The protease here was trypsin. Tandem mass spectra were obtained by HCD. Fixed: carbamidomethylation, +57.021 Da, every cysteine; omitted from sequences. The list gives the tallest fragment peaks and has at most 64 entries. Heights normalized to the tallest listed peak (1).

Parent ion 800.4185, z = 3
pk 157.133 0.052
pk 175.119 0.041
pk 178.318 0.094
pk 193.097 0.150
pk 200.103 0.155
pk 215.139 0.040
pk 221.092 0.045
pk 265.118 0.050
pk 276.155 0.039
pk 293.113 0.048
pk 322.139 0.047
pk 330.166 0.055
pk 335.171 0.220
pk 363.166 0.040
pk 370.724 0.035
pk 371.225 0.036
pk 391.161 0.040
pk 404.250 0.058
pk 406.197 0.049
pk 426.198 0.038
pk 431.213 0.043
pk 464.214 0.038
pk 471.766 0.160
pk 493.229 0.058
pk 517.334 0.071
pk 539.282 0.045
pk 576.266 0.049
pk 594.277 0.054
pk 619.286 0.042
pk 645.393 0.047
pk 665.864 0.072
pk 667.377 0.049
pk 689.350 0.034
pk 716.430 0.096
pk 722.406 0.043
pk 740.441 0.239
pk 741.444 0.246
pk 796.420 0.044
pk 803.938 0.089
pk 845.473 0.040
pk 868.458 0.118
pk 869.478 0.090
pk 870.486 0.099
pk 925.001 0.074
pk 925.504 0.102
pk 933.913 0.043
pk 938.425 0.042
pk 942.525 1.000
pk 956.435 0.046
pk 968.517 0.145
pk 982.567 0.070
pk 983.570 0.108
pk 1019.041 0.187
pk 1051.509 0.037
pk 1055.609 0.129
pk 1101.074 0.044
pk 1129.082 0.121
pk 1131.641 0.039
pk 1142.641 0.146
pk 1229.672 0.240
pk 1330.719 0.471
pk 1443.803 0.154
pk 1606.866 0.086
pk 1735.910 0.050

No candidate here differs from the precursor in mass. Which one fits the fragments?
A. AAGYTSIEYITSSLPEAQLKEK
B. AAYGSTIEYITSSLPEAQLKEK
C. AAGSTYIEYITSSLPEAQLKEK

A, i.e. AAGYTSIEYITSSLPEAQLKEK. Matching the b and y ions to the spectrum gives 27 for A, 24 for B and 23 for C.

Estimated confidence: firm
Peaks accounted for: 193.097 int. GY-CO; 200.103 b3; 215.139 int. IT; 221.092 int. GY; 265.118 int. YT; 276.155 y2; 293.113 int. EY; 322.139 int. GYT; 330.166 int. SIE; 335.171 a4; 363.166 b4; 371.225 int. LKE; 404.250 y3; 406.197 int. IEY; 426.198 int. PEAQ; 431.213 int. TSIE; 464.214 b5; 471.766 y8++; 493.229 int. SIEY; 517.334 y4; 539.282 int. PEAQL; 645.393 y5; 665.864 y12++; 667.377 int. PEAQLK; 716.430 y6; 722.406 y13++; 803.938 y14++; 845.473 y7; 868.458 y15++; 925.001 y16++; 925.504 y8-NH3; 938.425 b9-H2O; 942.525 y8; 956.435 b9; 968.517 y17++; 1019.041 y18++; 1051.509 b10-H2O; 1055.609 y9; 1129.082 y20++; 1142.641 y10; 1229.672 y11; 1330.719 y12; 1443.803 y13; 1606.866 y14; 1735.910 y15